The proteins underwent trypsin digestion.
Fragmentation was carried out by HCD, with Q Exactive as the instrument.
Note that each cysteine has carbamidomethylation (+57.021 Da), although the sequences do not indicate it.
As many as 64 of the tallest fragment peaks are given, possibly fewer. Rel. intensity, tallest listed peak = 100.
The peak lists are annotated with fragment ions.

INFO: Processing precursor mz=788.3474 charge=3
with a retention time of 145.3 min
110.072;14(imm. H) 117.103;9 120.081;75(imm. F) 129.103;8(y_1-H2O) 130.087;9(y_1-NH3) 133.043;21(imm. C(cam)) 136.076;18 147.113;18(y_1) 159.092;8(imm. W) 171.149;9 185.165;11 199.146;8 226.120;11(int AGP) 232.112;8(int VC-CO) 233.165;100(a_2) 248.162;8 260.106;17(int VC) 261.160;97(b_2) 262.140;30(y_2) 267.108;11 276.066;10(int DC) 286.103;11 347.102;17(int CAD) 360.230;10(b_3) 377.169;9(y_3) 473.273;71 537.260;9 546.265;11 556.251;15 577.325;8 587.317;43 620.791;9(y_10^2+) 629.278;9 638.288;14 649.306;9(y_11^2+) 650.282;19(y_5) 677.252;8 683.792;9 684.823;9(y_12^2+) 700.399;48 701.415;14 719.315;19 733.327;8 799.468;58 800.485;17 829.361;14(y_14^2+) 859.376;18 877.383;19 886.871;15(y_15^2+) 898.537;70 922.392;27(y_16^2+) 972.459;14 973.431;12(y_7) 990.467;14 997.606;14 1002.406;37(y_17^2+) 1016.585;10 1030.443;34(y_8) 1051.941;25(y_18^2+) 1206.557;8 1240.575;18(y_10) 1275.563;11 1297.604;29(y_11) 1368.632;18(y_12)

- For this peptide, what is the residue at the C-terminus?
  Lysine, i.e. K.

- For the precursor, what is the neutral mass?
  2362.020 Da, from (m/z − 1.00728) × 3.

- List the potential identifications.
  FLVCADCEAGPIGWHCLDDK (confident)
Probable second peptide in the scan: EHFAAYGTLTDCVVVLNPQTK (3+), giving y_2 248.162, b_2 267.108, y_4 473.273, b_5 556.251, y_5 587.317, y_6 700.399, b_6 719.315, y_7 799.468, b_8 877.383, y_8 898.537, b_9 990.467, y_9 997.606